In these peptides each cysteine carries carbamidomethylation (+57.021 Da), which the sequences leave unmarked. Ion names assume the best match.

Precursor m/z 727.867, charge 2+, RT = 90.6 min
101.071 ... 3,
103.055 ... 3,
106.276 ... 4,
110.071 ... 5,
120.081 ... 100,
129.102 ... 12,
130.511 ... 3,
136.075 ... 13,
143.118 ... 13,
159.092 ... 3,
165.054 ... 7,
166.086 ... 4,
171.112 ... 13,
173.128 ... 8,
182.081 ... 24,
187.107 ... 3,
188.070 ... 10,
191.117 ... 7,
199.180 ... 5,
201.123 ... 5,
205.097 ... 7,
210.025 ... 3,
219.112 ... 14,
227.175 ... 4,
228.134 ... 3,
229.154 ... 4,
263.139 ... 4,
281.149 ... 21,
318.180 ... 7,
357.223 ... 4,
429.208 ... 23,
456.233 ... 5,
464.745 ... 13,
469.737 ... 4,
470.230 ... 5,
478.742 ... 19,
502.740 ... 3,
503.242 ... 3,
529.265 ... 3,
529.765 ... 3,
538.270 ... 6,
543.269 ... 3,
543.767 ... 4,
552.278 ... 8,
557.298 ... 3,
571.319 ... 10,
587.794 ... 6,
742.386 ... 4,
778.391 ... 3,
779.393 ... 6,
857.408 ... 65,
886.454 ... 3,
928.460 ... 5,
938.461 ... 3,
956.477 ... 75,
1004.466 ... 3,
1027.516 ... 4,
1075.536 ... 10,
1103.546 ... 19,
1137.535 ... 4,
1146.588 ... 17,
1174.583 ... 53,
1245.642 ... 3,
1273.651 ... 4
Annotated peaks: y1+ at 182.08, y2+ at 281.15, b2+ at 201.12, b3+ at 357.22, b5+ at 571.32, b7+ at 742.39, b8+ at 857.41, b8++ at 429.21, b9+ at 956.48, b9++ at 478.74, b10+ at 1103.55, b10++ at 552.28, b11+ at 1174.58, b11++ at 587.79, b12+ at 1273.65, y2-H2O+ at 263.14, b9-H2O+ at 938.46, b9-H2O++ at 469.74, b9-NH3++ at 470.23, b10-H2O++ at 543.27, b10-NH3++ at 543.77, a2+ at 173.13, a11+ at 1146.59, internal AV-CO at 143.12, internal AV at 171.11, internal FA-CO at 191.12, internal FA at 219.11, internal VFA at 318.18, immonium F at 120.08, immonium Y at 136.08
Top hit: SIRVDGNDVFAVY 0.99
Chemical formula: C65H99N17O21 | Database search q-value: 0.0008 | Taxon: Homo sapiens | Observed mass: 1453.719 Da | Cleavage: one end was not made by the enzyme

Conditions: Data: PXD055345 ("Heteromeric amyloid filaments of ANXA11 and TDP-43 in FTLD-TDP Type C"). The sample analysed here came from Homo sapiens. The sample: material: prefrontal cortex, sarkosyl-insoluble filament extract; clinical group: FTLD-TDP type C; extract: sarkosyl-insoluble, chymotrypsin digest; fraction: 4. Protein digestion was performed with chymotrypsin. Acquisition: HCD on Q Exactive Plus.